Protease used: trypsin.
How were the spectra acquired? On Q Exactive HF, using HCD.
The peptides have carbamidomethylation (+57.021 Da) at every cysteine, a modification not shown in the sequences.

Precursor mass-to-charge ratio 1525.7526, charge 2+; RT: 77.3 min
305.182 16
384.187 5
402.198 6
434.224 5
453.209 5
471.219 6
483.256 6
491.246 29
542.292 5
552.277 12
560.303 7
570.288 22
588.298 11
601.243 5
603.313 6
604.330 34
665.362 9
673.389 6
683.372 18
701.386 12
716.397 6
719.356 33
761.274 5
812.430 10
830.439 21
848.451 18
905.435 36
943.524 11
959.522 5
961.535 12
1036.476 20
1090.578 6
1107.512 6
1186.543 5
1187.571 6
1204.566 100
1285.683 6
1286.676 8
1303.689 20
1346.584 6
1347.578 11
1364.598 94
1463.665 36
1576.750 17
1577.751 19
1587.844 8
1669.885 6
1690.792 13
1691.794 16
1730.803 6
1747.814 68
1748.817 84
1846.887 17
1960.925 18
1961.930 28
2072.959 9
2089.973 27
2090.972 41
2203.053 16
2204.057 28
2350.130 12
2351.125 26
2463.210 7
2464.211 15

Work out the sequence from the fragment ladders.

Since the precursor at m/z 1525.7526 has charge 2+, its neutral mass is 3049.491 Da.

y ions: C-terminus first, starting mass water plus a proton (19.018):
y 305.182: +286.164 = a stretch of undetermined residues
y 434.224: +129.042 = E
y 491.246: +57.022 = G
y 604.330: +113.084 = L/I
y 719.356: +115.026 = D
y 905.435: +186.079 = W
y 1036.476: +131.041 = M
y 1107.512: +71.036 = A
y 1204.566: +97.054 = P
y 1364.598: +160.032 = C(+57.02)
y 1463.665: +99.067 = V
y 1576.750: +113.085 = L/I
y 1690.792: +114.042 = N
y 1747.814: +57.022 = G
y 1846.887: +99.073 = V
y 1960.925: +114.038 = N
y 2089.973: +129.048 = E
y 2203.053: +113.080 = L/I
y 2350.130: +147.077 = F
y 2463.210: +113.080 = L/I
Gap from the last y ion to MH+: 587.29 = a stretch of undetermined residues

b ladder, read from the N-terminal end, beginning with a proton (1.007):
b 402.198: +401.191 = a stretch of undetermined residues
b 588.298: +186.100 = a gap that could be S + V
b 701.386: +113.088 = L/I
b 848.451: +147.065 = F
b 961.535: +113.084 = L/I
b 1090.578: +129.043 = E
b 1303.689: +213.111 = a gap that could be G + R, or N + V
b 1587.844: +284.155 = a gap that could be Q + R

These steps get as far as <401.191><186.100>LFLENVGNLVCPAMWDLGE<286.164>, leaving the gaps open. Read L as L or I.

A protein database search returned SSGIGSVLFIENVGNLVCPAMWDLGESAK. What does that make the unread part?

401.191: SSGIG, 401.191 by calculation
186.100: SV, 186.100 by calculation
286.164: SAK, 286.164 by calculation
Calculated mass 3049.489 Da; observed 3049.491 Da.

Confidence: 99%
Fragment ions: y3 (305.182); y4 (434.224); y5 (491.246); y6 (604.330); y7 (719.356); y8 (905.435); y9 (1036.476); y10 (1107.512); y11 (1204.566); y12 (1364.598); y13 (1463.665); y14 (1576.750); y15 (1690.792); y16 (1747.814); y17 (1846.887); y18 (1960.925); y19 (2089.973); y20 (2203.053); y21 (2350.130); y22 (2463.210); b5 (402.198); b7 (588.298); b8 (701.386); b9 (848.451); b10 (961.535); b11 (1090.578); b13 (1303.689); b16 (1587.844); y12-H2O (1346.584); y12-NH3 (1347.578); y19-NH3 (2072.959); b5-H2O (384.187); b6-H2O (471.219); b7-H2O (570.288); b8-H2O (683.372); b9-H2O (830.439); b10-H2O (943.524); b13-H2O (1285.683); b17-NH3 (1669.885); a7 (560.303); a8 (673.389); PAMWD internal (601.243); b13-H2O iso1 (1286.676); y14 iso1 (1577.751); y15 iso1 (1691.794); y16 iso1 (1748.817); y18 iso1 (1961.930); y19 iso1 (2090.972); y20 iso1 (2204.057); y21 iso1 (2351.125); y22 iso1 (2464.211)